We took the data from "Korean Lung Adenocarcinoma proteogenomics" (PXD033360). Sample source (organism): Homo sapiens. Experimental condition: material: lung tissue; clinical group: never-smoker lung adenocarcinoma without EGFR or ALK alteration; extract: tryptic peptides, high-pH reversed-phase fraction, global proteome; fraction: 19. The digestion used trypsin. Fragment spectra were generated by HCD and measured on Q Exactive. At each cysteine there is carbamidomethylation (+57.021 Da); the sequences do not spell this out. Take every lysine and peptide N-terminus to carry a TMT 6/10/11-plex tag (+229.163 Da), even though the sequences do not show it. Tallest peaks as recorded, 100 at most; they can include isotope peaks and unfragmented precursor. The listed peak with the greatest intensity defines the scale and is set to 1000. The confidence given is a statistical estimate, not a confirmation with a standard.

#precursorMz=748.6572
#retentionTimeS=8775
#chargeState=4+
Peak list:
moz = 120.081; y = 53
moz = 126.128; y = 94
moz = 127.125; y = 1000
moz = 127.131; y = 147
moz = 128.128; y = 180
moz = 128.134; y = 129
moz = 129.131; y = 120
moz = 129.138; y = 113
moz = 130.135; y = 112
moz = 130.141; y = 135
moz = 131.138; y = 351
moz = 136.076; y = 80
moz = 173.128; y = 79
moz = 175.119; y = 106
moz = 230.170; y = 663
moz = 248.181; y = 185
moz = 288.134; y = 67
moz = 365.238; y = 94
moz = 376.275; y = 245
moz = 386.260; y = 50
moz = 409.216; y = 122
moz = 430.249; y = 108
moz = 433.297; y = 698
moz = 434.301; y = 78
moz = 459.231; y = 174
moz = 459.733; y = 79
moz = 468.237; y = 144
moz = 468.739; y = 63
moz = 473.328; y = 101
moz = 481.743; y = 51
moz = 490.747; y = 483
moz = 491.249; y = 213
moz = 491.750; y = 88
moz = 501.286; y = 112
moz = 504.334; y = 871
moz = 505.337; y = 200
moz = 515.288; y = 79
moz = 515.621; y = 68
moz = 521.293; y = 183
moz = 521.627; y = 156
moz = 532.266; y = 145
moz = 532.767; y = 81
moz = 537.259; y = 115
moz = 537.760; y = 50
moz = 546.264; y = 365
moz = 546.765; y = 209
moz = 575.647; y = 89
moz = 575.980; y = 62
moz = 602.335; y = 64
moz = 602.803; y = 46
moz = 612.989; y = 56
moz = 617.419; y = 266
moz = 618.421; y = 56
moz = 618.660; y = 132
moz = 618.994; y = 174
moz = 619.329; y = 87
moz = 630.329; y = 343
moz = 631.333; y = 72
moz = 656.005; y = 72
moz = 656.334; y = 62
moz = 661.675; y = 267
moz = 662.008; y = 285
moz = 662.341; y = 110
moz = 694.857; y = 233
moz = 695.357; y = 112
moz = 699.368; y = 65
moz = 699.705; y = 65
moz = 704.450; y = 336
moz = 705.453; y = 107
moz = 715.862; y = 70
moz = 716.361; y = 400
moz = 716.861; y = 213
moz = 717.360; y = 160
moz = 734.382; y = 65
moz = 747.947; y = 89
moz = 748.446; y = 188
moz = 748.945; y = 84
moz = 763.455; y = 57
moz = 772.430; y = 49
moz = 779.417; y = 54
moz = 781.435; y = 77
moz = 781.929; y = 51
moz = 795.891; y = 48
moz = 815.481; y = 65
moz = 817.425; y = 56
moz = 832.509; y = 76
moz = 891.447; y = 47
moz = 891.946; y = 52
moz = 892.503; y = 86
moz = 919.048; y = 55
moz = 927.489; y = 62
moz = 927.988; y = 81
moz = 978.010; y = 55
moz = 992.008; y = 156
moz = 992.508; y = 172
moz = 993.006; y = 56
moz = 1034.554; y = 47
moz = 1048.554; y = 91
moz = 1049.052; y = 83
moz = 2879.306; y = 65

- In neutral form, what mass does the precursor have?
  The neutral mass is 2990.600 Da, from (m/z − 1.00728) × 4.

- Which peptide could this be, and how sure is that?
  {"AEAESM[Oxidation]YQIKYEELQSLAGK": "99%"}

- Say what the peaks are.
  tag reporter (127.125), y3+ (504.334), y2+ (433.297), tag ion (230.170), tag reporter (131.138), b4+ (630.329), y5+ (704.450), y4+ (617.419), y1+ (376.275), y3+ isotope (505.337), tag reporter (128.128), tag reporter (127.131), tag reporter (130.141), tag reporter (128.134), tag reporter (129.131), tag reporter (129.138), tag reporter (130.135), b3+ (501.286), b2+ (430.249), y5+ isotope (705.453), tag reporter (126.128), Imm-Y (136.076), y2+ isotope (434.301), y6+ (832.509), b4+ isotope (631.333), y6-NH3+ (815.481), a4+ (602.335), internal-IKYE (763.455), y4+ isotope (618.421), y12++ (919.048), internal-KYEE (779.417)